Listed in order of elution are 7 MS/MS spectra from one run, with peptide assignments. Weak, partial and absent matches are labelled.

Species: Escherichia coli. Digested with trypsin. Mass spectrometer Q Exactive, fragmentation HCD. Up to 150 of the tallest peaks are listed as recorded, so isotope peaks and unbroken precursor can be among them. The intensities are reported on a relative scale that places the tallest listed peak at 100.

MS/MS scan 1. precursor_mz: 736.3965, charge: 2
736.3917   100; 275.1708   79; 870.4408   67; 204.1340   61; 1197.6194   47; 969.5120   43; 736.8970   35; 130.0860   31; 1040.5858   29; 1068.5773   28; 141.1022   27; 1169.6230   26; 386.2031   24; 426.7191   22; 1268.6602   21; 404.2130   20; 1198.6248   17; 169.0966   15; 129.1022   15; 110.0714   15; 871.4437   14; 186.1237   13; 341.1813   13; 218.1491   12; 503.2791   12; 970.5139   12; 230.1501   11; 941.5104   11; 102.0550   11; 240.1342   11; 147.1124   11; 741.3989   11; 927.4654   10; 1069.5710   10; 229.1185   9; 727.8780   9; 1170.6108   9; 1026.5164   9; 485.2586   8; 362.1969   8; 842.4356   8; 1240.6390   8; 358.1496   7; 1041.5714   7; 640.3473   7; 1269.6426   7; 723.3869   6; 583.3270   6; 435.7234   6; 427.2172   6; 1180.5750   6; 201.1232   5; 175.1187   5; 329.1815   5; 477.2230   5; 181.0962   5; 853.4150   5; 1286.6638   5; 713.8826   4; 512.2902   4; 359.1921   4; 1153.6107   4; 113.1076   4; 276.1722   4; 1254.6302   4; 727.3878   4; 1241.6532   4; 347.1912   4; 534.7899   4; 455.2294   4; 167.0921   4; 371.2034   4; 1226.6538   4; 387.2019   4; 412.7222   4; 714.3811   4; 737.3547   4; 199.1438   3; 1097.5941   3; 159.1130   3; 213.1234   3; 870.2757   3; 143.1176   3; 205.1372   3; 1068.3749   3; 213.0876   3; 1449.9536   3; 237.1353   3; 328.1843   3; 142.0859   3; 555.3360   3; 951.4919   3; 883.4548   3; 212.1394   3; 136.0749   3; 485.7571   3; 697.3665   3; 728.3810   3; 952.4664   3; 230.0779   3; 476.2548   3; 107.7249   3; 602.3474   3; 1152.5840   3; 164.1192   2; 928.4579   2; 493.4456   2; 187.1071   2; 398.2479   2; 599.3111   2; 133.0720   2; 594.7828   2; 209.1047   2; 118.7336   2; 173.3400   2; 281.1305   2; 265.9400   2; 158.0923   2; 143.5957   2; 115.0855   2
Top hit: none found

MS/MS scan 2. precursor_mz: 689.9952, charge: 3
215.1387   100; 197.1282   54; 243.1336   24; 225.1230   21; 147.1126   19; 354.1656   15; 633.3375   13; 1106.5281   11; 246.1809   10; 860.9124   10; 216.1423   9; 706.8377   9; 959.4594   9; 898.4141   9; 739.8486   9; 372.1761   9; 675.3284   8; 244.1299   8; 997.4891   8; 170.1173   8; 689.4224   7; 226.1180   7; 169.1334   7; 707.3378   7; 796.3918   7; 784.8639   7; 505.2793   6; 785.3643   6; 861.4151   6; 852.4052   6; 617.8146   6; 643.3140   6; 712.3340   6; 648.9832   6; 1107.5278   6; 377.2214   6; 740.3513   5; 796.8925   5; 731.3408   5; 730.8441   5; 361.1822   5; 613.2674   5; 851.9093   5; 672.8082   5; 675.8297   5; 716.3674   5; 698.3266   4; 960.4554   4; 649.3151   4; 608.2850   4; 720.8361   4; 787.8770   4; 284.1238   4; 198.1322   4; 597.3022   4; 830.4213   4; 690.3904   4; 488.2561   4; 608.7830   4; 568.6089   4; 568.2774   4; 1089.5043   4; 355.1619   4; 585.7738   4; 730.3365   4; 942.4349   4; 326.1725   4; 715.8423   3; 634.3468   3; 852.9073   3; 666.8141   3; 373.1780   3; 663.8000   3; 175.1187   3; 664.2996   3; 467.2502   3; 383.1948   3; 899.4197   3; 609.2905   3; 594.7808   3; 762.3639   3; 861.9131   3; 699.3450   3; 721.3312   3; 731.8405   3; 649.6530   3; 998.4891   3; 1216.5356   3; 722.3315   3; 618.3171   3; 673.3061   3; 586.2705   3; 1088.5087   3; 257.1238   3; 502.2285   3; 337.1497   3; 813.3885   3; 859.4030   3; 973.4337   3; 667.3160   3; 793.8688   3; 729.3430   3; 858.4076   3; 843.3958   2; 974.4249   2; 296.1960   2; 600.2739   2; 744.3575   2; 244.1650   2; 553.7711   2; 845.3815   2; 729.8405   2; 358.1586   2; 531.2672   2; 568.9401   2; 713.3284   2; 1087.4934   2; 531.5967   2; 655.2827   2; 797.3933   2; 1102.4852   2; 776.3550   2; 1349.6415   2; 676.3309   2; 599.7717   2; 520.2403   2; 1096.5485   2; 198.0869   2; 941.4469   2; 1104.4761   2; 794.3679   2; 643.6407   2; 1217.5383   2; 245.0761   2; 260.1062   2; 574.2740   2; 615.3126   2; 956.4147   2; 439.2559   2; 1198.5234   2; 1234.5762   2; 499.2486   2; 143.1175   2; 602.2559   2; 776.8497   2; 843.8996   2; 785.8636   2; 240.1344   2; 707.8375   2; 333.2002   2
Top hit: EIELEDK[Carbamidomethyl]FENMGAQMVK, doubtful, 30% or EIELED[Carbamidomethyl]KFENMGAQMVK, doubtful, 15% or EIELEDKFENM[Carbamidomethyl]GAQMVK, doubtful, 10% or EIELE[Carbamidomethyl]DKFENMGAQMVK, doubtful, 10% or anything else, doubtful, 35%
Ions assigned, taking the likeliest candidate: y1 (147.1126), y2 (246.1809), y3 (377.2214), y4 (505.2793), y6 (633.3375), y15+++ (609.2905), b2 (243.1336), b3 (372.1761), y4-NH3 (488.2561), b2-H2O (225.1230), b3-H2O (354.1656), b4-H2O (467.2502), a2 (215.1387), internal GAQ (257.1238), internal MGA (260.1062), internal LED (358.1586), a2 M+1 (216.1423), b3 M+1 (373.1780), y6 M+1 (634.3468)

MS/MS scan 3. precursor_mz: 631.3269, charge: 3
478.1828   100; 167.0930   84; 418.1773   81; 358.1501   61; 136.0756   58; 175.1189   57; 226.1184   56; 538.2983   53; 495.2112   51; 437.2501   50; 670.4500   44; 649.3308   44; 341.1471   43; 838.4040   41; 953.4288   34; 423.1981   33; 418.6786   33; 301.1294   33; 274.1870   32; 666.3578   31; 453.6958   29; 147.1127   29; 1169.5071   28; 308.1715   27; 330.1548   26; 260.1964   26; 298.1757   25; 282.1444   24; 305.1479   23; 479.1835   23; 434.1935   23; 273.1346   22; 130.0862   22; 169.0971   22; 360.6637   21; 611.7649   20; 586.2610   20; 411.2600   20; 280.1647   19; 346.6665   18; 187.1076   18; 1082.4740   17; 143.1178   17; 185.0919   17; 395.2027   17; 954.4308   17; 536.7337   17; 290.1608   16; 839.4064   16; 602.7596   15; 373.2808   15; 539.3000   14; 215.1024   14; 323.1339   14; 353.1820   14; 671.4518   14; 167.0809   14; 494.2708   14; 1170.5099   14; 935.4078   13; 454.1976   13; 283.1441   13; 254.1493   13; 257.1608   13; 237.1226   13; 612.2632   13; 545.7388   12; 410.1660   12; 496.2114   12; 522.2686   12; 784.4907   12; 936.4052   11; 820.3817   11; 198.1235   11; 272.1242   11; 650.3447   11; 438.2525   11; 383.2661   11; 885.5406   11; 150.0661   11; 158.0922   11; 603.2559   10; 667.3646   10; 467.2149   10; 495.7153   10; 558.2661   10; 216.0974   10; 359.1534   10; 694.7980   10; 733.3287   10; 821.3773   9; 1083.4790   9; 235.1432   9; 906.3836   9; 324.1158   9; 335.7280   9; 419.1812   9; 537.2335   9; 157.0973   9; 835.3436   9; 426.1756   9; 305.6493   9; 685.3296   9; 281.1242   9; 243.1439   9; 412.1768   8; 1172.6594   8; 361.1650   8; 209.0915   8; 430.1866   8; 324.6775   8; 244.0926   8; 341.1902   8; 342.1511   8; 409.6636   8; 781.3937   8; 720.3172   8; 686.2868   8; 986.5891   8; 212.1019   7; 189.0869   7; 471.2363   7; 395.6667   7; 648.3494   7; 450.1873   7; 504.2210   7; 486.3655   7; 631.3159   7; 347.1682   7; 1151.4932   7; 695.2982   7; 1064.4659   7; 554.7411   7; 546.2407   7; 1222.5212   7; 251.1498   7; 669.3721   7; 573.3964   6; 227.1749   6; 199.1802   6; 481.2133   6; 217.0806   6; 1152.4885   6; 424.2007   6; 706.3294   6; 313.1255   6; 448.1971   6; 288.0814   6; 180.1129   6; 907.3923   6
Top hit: [Carbamidomethyl]-HYHPQDATTNPSLLLK, tentative, 50% or H[Carbamidomethyl]YHPQDATTNPSLLLK, doubtful, 15% or HYH[Carbamidomethyl]PQDATTNPSLLLK, doubtful, 10% or anything else, doubtful, 25%
Ions assigned, taking the likeliest candidate: y1 (147.1127), y2 (260.1964), y3 (373.2808), y4 (486.3655), y5 (573.3964), y6 (670.4500), y6++ (335.7280), y7 (784.4907), y8 (885.5406), y9 (986.5891), y11 (1172.6594), b2 (358.1501), b3 (495.2112), b5 (720.3172), b5++ (360.6637), b6 (835.3436), b6++ (418.1773), b7 (906.3836), b7++ (453.6958), b8++ (504.2210), b9++ (554.7411), b10 (1222.5212), b10++ (611.7649), y1-NH3 (130.0862), b6-NH3++ (409.6636), b9-H2O++ (545.7388), b10-H2O++ (602.7596), b12-H2O++ (694.7980), a1 (167.0930), a2 (330.1548), a3 (467.2149), internal PSL-H2O (280.1647), internal PSL (298.1757), internal PQD (341.1471), internal PSLL (411.2600), imm. Y (136.0756), internal PQD M+1 (342.1511), b2 M+1 (359.1534), b5++ M+1 (361.1650), b6++ M+1 (418.6786), b6++ M+2 (419.1812), b7++ M+1 (454.1976), b3 M+1 (496.2114), b9-H2O++ M+1 (546.2407), b10-H2O++ M+1 (603.2559), b10++ M+1 (612.2632), y6 M+1 (671.4518), b12-H2O++ M+1 (695.2982), b7 M+1 (907.3923)

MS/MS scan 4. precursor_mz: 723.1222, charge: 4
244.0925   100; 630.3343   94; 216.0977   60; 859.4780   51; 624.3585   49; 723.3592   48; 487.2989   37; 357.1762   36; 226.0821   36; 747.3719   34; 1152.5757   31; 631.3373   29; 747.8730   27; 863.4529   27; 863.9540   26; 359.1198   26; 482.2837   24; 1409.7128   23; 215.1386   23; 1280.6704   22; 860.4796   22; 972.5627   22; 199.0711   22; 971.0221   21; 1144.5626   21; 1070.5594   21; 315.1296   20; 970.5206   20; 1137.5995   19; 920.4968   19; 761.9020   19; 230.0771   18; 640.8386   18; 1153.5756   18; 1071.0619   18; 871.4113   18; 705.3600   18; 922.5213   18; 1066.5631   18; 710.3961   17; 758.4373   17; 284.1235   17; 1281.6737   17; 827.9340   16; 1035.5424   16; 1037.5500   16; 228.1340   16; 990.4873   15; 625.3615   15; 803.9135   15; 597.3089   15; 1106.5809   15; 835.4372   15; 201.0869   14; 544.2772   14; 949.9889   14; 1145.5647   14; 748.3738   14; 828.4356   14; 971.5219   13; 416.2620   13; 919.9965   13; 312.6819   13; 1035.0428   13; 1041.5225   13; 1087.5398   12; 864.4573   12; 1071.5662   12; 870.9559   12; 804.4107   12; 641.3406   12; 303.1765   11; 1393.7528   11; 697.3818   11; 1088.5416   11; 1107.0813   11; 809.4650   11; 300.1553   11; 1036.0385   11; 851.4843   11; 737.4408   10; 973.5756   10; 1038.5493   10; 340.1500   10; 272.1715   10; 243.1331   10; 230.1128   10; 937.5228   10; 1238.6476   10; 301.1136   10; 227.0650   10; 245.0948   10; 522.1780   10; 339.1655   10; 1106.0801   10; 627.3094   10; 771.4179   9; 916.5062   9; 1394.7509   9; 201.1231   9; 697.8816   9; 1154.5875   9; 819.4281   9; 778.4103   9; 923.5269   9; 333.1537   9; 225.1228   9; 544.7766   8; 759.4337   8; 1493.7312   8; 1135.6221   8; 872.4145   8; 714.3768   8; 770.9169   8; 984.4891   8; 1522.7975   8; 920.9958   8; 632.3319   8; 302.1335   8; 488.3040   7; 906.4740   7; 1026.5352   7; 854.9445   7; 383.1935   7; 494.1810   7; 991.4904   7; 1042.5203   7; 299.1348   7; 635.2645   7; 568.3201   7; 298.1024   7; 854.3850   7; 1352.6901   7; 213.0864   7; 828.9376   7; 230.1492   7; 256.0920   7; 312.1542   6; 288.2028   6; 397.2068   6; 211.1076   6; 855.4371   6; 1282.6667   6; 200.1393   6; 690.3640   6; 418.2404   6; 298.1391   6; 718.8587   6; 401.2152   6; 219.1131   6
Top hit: DNEVDK[Carbamidomethyl]ILGLEIGADDYITKPFNPR, tentative, 50% or DNEVD[Carbamidomethyl]KILGLEIGADDYITKPFNPR, doubtful, 20% or anything else, doubtful, 30%
Ions assigned, taking the likeliest candidate: y2 (272.1715), y5 (630.3343), y6 (758.4373), y7 (859.4780), y8 (972.5627), y9 (1135.6221), y9++ (568.3201), y12++ (718.8587), y13 (1493.7312), y13++ (747.3719), y14++ (803.9135), y19++ (1066.5631), b2 (230.0771), b3 (359.1198), b7 (871.4113), b8 (984.4891), b9 (1041.5225), b7-NH3 (854.3850), b12-NH3++ (690.3640), internal GAD (244.0925), internal GLE (300.1553), internal IGAD (357.1762), internal GAD M+1 (245.0948), y5 M+1 (631.3373), y13++ M+1 (747.8730), y13++ M+2 (748.3738), y6 M+1 (759.4337), y14++ M+1 (804.4107), y7 M+1 (860.4796), b7 M+1 (872.4145), b9 M+1 (1042.5203)

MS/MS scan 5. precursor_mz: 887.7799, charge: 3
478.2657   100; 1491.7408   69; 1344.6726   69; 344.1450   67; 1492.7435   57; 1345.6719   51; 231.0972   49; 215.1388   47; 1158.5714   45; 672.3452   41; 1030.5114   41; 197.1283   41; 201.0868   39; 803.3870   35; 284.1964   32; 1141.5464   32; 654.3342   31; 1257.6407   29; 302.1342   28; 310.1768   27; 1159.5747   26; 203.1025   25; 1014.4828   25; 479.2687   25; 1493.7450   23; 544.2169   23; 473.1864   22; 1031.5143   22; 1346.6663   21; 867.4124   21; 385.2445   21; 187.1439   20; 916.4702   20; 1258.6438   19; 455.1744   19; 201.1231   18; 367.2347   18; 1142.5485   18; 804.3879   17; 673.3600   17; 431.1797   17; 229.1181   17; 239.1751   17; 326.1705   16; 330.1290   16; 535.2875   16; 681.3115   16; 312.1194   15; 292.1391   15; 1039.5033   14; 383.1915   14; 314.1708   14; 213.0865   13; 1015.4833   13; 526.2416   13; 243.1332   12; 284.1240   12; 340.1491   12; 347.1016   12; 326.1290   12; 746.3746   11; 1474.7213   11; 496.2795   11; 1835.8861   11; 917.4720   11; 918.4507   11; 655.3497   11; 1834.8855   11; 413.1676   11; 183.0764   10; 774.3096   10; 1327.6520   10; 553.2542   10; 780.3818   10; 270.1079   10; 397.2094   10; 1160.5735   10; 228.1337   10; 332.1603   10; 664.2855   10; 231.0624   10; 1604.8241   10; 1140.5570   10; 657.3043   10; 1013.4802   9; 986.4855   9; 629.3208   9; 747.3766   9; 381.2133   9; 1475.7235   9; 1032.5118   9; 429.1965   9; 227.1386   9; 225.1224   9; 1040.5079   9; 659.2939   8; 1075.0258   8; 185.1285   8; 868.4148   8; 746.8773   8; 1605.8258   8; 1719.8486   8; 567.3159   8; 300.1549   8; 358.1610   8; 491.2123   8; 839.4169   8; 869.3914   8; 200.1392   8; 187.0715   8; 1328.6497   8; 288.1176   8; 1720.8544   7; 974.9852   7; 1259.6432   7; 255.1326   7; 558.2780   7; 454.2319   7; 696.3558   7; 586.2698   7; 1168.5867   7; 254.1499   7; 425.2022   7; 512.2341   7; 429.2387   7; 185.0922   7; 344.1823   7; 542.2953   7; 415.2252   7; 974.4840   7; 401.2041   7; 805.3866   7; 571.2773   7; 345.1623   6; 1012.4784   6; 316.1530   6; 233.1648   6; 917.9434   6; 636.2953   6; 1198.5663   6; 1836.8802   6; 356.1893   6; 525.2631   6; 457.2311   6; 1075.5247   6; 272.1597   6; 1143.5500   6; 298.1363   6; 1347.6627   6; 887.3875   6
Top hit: GLLTEAELDDIFSVQNLMH[Carbamidomethyl]PAYK, leaning, 75% or anything else, doubtful, 25%
Ions assigned: y2 (310.1768), y3 (381.2133), y4 (478.2657), y5 (672.3452), y6 (803.3870), y7 (916.4702), y8 (1030.5114), y9 (1158.5714), y10 (1257.6407), y10++ (629.3208), y11 (1344.6726), y12 (1491.7408), y12++ (746.3746), y13 (1604.8241), y14 (1719.8486), y15 (1834.8855), y15++ (917.9434), y16++ (974.4840), b3 (284.1964), b4 (385.2445), y8-NH3 (1013.4802), y9-NH3 (1141.5464), y9-NH3++ (571.2773), y11-NH3 (1327.6520), y12-NH3 (1474.7213), b4-H2O (367.2347), b5-H2O (496.2795), b6-H2O (567.3159), b7-H2O (696.3558), b10-H2O (1039.5033), internal TEA-H2O (284.1240), internal TEA (302.1342), internal EAE-H2O (312.1194), internal AEL (314.1708), internal LTE-H2O (326.1705), internal EAE (330.1290), internal PAY (332.1603), internal ELD-H2O (340.1491), internal LDD (344.1450), internal LTE (344.1823), internal ELD (358.1610), internal AELD (429.1965), internal TEAE (431.1797), internal LDDI (457.2311), internal ELDD (473.1864), internal DDIF (491.2123), internal H[Carbamidomethyl]PAY (526.2416), internal NLMH[Carbamidomethyl] (553.2542), y4 M+1 (479.2687), y12++ M+1 (746.8773), y12++ M+2 (747.3766), y6 M+1 (804.3879), y6 M+2 (805.3866), y7 M+1 (917.4720), y15++ M+1 (918.4507), y16++ M+1 (974.9852), y8 M+1 (1031.5143), y8 M+2 (1032.5118), b10-H2O M+1 (1040.5079), y9-NH3 M+1 (1142.5485), y9-NH3 M+2 (1143.5500), y9 M+1 (1159.5747), y9 M+2 (1160.5735), y10 M+1 (1258.6438), y10 M+2 (1259.6432), y11-NH3 M+1 (1328.6497), y11 M+1 (1345.6719), y11 M+2 (1346.6663), y11 M+3 (1347.6627), y12-NH3 M+1 (1475.7235), y12 M+1 (1492.7435), y12 M+2 (1493.7450), y13 M+1 (1605.8258), y14 M+1 (1720.8544), y15 M+1 (1835.8861), y15 M+2 (1836.8802)

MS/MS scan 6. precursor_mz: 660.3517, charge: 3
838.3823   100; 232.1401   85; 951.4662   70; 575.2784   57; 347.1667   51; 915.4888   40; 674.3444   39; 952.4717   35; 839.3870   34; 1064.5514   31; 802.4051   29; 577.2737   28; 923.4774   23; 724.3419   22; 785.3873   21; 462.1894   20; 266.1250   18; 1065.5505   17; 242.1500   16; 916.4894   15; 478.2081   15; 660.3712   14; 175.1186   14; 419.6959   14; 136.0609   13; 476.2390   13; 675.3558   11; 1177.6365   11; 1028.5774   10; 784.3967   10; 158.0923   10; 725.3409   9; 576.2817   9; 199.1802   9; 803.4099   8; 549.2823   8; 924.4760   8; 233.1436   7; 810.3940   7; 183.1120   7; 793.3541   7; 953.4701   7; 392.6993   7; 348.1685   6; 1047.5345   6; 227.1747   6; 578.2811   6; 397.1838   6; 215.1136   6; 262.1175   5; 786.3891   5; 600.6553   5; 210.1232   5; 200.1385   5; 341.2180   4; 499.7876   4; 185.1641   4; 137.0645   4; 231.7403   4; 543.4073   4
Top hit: [Carbamidomethyl]-AHPDVFNILLQVLDDGR, tentative, 50% or AH[Carbamidomethyl]PDVFNILLQVLDDGR, doubtful, 20% or anything else, doubtful, 30%
Ions assigned, taking the likeliest candidate: y1 (175.1186), y2 (232.1401), y3 (347.1667), y4 (462.1894), y5 (575.2784), y6 (674.3444), y7 (802.4051), y8 (915.4888), y9 (1028.5774), b2 (266.1250), b4 (478.2081), b5 (577.2737), b6 (724.3419), b7 (838.3823), b7++ (419.6959), b8 (951.4662), b8++ (476.2390), b9 (1064.5514), b10 (1177.6365), y1-NH3 (158.0923), y2-NH3 (215.1136), y7-H2O (784.3967), y7-NH3 (785.3873), y7-H2O++ (392.6993), b9-NH3 (1047.5345), a7 (810.3940), a8 (923.4774), internal IL-CO (199.1802), internal IL (227.1747), internal LQ (242.1500), internal FN (262.1175), internal NIL (341.2180), y2 M+1 (233.1436), y3 M+1 (348.1685), y5 M+1 (576.2817), b5 M+1 (578.2811), b6 M+1 (725.3409), y7-NH3 M+1 (786.3891), y7 M+1 (803.4099), b7 M+1 (839.3870), y8 M+1 (916.4894), a8 M+1 (924.4760), b8 M+1 (952.4717), b8 M+2 (953.4701), b9 M+1 (1065.5505)

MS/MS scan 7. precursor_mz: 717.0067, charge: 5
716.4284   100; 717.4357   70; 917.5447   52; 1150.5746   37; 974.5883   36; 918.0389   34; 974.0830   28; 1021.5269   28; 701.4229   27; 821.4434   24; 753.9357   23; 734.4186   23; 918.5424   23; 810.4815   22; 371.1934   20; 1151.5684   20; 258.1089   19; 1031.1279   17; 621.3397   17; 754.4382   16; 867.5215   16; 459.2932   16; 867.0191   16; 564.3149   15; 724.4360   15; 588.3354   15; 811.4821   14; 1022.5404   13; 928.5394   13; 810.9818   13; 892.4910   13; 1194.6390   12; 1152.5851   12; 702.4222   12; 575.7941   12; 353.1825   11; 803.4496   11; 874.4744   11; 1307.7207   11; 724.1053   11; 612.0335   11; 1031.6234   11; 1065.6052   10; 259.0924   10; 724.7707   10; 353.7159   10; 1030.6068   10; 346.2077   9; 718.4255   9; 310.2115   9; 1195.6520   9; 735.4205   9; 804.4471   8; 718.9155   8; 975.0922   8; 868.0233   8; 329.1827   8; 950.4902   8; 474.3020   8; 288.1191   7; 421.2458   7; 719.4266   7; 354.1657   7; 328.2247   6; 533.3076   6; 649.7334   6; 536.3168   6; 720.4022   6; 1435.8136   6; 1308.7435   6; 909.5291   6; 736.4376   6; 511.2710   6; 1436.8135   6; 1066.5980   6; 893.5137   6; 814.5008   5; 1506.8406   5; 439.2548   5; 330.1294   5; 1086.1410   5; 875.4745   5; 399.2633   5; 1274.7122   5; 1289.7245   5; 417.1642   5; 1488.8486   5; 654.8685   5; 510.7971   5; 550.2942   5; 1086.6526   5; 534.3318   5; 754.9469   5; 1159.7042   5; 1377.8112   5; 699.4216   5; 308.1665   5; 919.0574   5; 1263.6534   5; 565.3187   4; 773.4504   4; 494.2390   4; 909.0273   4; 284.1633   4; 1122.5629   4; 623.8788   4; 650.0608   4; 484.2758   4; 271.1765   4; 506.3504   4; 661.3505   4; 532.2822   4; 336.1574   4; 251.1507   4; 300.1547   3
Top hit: AEILHGISAEELEQLITLIAKLEHNIIELQAK isolated at M+1, confident, 99%
Explained intensity: 65%
Order not fixed by the main ion series: A1-H5, E13-L15, Q30-K32
Ions assigned: y3 (346.2077), y4 (459.2932), y5 (588.3354), y6 (701.4229), y7 (814.5008), y8 (928.5394), y9 (1065.6052), y9++ (533.3076), y10 (1194.6390), y11 (1307.7207), y12 (1435.8136), y13 (1506.8406), y13++ (753.9357), y14++ (810.4815), y15++ (867.0191), y16++ (917.5447), y16+++ (612.0335), y17++ (974.0830), y17+++ (649.7334), b5 (564.3149), b6 (621.3397), b7 (734.4186), b8 (821.4434), b9 (892.4910), b10 (1021.5269), b10++ (511.2710), b11 (1150.5746), b11++ (575.7941), b12 (1263.6534), y3-NH3 (329.1827), y11-H2O (1289.7245), y13-H2O (1488.8486), y16-NH3++ (909.0273), y19-NH3++ (1086.1410), b8-H2O (803.4496), b9-H2O (874.4744), a5 (536.3168), internal LH (251.1507), internal EQ (258.1089), internal EE (259.0924), internal SAE (288.1191), internal LIT-H2O (310.2115), internal LIT (328.2247), internal AEE (330.1294), internal LEQ-H2O (353.1825), internal LEQ (371.1934), internal TLIA (399.2633), internal SAEE (417.1642), internal LEQL (484.2758), internal LEHN (494.2390), b5 M+1 (565.3187), y6 M+1 (702.4222), b7 M+1 (735.4205), y13++ M+1 (754.4382), b8-H2O M+1 (804.4471), y14++ M+1 (810.9818), y14++ M+2 (811.4821), y15++ M+1 (867.5215), y15++ M+2 (868.0233), b9-H2O M+1 (875.4745), y16-NH3++ M+1 (909.5291), y16++ M+1 (918.0389), y16++ M+2 (918.5424), y17++ M+1 (974.5883), y17++ M+2 (975.0922), b11 M+1 (1151.5684), y10 M+1 (1195.6520), y12 M+1 (1436.8135)